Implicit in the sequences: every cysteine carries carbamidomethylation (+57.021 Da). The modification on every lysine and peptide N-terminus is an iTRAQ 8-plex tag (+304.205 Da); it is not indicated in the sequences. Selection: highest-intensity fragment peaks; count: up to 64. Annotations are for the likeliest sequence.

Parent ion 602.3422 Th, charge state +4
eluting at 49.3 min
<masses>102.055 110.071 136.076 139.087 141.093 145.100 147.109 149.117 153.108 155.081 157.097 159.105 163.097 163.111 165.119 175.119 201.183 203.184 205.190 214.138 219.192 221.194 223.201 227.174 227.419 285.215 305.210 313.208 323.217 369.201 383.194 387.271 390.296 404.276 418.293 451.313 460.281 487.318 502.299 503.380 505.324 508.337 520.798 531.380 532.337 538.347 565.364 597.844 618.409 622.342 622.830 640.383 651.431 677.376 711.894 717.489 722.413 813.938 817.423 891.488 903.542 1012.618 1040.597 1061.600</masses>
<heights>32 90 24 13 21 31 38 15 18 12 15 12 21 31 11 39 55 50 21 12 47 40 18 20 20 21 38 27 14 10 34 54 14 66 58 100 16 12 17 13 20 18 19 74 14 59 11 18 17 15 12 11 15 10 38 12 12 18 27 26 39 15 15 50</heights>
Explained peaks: 102.055 (immonium E), 110.071 (immonium H), 305.210 (cleaved tag), 404.276 (b(1)+), 451.313 (y(1)+), 487.318 (b(2)-H2O+), 505.324 (b(2)+), 520.798 (b(7)++), 538.347 (y(2)+), 597.844 (b(9)++), 618.409 (b(3)+), 651.431 (y(3)+), 711.894 (b(11)++), 813.938 (b(13)++), 903.542 (b(6)+), 1040.597 (b(7)+)
Candidate sequences:
1. VTIVADHPGIDFGELSK [confident, 99%]
PTMs: only the fixed ones | Source protein: High mobility group protein 2-like 1 (HMGXB4, A0A452G0P4) | Precursor neutral mass: 2405.340 Da | Order not shown by the fragments: V4-D6, P8-G9, I10-D11, F12-G13

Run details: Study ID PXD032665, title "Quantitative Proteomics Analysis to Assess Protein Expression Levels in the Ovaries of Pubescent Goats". Source species: Capra hircus. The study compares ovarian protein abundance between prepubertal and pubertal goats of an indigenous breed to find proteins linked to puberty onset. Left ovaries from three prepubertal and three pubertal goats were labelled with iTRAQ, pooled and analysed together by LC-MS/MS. Proteins were subjected to digestion with trypsin. The peptides were measured on Q Exactive HF.